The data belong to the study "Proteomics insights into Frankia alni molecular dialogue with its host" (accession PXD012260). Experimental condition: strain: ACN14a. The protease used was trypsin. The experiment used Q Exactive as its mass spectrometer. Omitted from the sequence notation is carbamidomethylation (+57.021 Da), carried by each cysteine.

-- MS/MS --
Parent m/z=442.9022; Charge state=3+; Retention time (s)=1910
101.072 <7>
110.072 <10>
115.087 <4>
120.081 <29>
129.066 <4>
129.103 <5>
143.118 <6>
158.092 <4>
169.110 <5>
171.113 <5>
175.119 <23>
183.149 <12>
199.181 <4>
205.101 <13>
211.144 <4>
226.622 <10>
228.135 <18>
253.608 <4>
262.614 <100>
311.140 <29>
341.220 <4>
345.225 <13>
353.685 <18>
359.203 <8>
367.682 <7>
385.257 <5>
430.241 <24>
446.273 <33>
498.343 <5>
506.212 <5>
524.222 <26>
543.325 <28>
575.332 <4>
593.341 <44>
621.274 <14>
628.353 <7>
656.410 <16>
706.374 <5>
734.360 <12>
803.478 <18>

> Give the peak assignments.
175.119 is y1+ | 345.225 is y3+ | 446.273 is y4+ | 593.341 is y5+ | 803.478 is y7+ | 205.101 is b3++ | 524.222 is b4+ | 262.614 is b4++ | 621.274 is b5+ | 311.140 is b5++ | 734.360 is b6+ | 367.682 is b6++ | 158.092 is y1-NH3+ | 575.332 is y5-H2O+ | 506.212 is b4-H2O+ | 253.608 is b4-H2O++ | 143.118 is internal GL-CO | 171.113 is internal GL | 183.149 is internal PL-CO | 211.144 is internal PL | 110.072 is immonium H | 120.081 is immonium F

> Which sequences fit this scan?
#1 HRDDPLFTGLR - 0.99
Probable second peptide in the scan: AGVLLAPSR, charge 2, m/z 442.27; its peaks: 129.066 is b2+ | 228.135 is b3+ | 341.220 is b4+ | 359.203 is y3+ | 430.241 is y4+ | 543.325 is y5+ | 656.410 is y6+